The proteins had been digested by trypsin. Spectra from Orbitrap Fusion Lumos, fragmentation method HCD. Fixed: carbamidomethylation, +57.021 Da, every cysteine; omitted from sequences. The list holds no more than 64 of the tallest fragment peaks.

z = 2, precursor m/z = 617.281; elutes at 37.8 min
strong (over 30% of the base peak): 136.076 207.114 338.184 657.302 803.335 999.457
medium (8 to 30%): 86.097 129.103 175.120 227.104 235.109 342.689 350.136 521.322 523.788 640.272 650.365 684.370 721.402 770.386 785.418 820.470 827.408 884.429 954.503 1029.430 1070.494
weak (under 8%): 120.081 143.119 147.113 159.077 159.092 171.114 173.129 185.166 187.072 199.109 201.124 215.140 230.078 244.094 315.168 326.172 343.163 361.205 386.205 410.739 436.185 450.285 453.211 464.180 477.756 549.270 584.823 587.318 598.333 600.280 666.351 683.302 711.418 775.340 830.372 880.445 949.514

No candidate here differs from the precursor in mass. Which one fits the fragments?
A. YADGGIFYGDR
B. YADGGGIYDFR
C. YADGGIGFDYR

Option C. A count of matched b and y ions gives 10 for A, 10 for B and 13 for C.

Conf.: 99%
Fragment matches: 136.076 = imm(Y), 207.114 = a2, 657.302 = y5, 338.184 = y2, 999.457 = y9, 235.109 = b2, 884.429 = y8, 86.097 = imm(L/I), 175.120 = y1, 1070.494 = y10, 640.272 = y5-NH3, 827.408 = y7, 350.136 = b3, 770.386 = y6, 244.094 = internal-ADG, 120.081 = imm(F), 230.078 = internal-DGG, 600.280 = y4, 159.077 = internal-AD-CO, 464.180 = b5, 143.119 = internal-GI-CO, 453.211 = y3, 187.072 = internal-AD, 436.185 = y3-NH3, 171.114 = internal-GI, 343.163 = internal-DGGI